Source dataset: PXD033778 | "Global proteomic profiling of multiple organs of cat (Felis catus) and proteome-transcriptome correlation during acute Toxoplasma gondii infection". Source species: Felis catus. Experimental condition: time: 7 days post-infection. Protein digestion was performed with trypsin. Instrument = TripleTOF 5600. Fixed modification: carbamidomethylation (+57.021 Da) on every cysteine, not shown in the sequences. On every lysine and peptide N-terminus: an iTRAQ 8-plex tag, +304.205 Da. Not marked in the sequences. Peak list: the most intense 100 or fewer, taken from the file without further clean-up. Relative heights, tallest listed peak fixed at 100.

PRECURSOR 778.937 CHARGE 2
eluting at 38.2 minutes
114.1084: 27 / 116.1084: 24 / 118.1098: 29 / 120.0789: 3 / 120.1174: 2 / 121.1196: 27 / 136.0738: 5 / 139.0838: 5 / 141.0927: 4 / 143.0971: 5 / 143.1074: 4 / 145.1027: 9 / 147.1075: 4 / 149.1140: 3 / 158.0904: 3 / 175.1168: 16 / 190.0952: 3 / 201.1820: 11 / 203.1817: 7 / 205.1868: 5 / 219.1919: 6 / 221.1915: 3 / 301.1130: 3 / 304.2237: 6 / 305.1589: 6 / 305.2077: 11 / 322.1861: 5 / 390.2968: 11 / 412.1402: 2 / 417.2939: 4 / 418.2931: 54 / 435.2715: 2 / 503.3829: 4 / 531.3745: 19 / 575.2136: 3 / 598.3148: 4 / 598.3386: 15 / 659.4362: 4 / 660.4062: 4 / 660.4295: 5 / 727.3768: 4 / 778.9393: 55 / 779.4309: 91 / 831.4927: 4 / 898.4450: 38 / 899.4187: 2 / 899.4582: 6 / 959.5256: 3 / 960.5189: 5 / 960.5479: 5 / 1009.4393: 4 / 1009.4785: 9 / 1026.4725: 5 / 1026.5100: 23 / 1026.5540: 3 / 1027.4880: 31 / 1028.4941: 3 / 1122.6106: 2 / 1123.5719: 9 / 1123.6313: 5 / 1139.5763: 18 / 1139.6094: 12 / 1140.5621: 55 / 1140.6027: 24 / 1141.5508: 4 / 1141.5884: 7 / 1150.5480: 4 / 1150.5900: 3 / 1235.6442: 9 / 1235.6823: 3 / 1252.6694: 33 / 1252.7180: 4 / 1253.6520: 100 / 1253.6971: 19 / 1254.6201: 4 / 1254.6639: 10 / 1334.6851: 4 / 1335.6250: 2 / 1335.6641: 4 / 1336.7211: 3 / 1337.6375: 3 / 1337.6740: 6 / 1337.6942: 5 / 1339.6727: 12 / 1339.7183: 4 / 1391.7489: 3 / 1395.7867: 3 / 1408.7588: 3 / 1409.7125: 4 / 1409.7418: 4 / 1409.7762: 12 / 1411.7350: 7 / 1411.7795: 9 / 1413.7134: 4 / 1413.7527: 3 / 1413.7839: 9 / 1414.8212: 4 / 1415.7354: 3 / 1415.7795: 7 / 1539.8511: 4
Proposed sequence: LIQGNEYLFR
ID confidence: confident, 99%
Calculated monoisotopic mass: 1555.8665 Da; Backbone bonds with an ion: 8 of 9; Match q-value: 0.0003; Source protein: Titin (TTN, A0ABI8A553); Residues the ladder does not order: G4-N5
Peak identities:
reporter ion: 114.11
reporter ion: 116.11
reporter ion: 118.11
reporter ion: 120.12
reporter ion: 121.12
immonium Y: 136.07
y1-NH3: 158.09
y1: 175.12
internal-GNE: 301.11
y2-NH3: 305.16
y2: 322.19
a1: 390.30
b1: 418.29
y3: 435.27
a2: 503.38
b2: 531.37
y4: 598.34
b3: 659.44
y5: 727.38
precursor^2: 778.94
y7: 898.45
b6: 959.53
y8-NH3: 1009.48
y8: 1026.51
b7: 1122.61
y9: 1139.58
b8: 1235.68